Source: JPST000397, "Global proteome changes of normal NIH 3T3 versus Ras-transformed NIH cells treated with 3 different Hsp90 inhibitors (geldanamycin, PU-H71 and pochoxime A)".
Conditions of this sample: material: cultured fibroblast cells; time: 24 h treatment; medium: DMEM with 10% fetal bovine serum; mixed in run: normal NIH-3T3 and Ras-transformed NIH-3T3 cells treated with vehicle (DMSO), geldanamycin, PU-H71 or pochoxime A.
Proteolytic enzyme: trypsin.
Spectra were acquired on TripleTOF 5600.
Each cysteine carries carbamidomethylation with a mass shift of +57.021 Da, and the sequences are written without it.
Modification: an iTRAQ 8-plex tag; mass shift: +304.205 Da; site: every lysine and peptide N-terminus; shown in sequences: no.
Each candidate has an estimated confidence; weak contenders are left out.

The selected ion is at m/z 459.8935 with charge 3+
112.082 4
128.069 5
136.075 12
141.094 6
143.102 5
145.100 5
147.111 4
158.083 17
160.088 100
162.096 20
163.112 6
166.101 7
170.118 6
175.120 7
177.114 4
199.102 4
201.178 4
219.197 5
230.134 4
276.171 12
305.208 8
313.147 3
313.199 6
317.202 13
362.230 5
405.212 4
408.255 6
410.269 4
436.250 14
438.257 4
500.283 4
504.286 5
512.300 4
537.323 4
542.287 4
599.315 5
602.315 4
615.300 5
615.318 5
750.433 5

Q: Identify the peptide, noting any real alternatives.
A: MYM[Oxidation]QVETR
Estimated confidence: 98%

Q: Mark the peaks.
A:
| m/z | ion |
|---|---|
| 136.075 | imm Y |
| 175.120 | y(1) |
| 276.171 | y(2) |
| 405.212 | y(3) |
| 408.255 | a(1) |
| 436.250 | b(1) |
| 504.286 | y(4) |
| 599.315 | b(2) |
| 615.318 | y(5)-NH3 |

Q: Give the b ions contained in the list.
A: b1 and b2.

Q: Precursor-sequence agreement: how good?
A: Since the calculated m/z is 459.8984, the error works out to -10.8 ppm.

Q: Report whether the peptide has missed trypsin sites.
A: No, none.